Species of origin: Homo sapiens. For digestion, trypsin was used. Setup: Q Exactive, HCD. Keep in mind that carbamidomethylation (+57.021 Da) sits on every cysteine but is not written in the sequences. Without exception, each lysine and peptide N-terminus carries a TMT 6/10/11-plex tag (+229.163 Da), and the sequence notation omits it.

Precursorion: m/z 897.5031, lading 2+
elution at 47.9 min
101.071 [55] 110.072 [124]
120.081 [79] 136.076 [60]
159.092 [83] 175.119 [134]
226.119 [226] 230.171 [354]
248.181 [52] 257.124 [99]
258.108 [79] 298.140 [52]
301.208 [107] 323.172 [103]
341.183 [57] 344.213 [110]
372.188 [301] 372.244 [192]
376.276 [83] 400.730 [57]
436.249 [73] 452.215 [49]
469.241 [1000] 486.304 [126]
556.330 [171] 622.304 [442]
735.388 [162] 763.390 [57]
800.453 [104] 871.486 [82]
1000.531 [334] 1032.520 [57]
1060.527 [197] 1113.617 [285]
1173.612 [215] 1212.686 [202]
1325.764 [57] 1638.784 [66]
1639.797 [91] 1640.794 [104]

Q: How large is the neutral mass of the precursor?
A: 1792.992 Da; that is (m/z − 1.00728) times 2.

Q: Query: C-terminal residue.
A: Glutamine, i.e. Q.

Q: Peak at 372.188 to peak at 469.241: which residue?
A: Delta = 97.053; match: proline (P) (residue mass 97.053).

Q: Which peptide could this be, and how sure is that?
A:
1) AAPSPFAELVLPPQQ | 99%

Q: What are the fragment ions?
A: 101.071 = immonium Q | 120.081 = immonium F | 226.119 = internal PQ | 230.171 = cleaved tag | 257.124 = y2-H2O | 258.108 = y2-NH3 | 301.208 = b1 | 323.172 = internal PPQ | 372.188 = y3 | 372.244 = b2 | 452.215 = y4-NH3 | 469.241 = y4 | 556.330 = b4 | 800.453 = b6 | 871.486 = b7 | 1000.531 = b8 | 1113.617 = b9 | 1212.686 = b10 | 1325.764 = b11

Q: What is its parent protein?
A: Thymidine phosphorylase (TYMP, P19971), residues 468 to 482.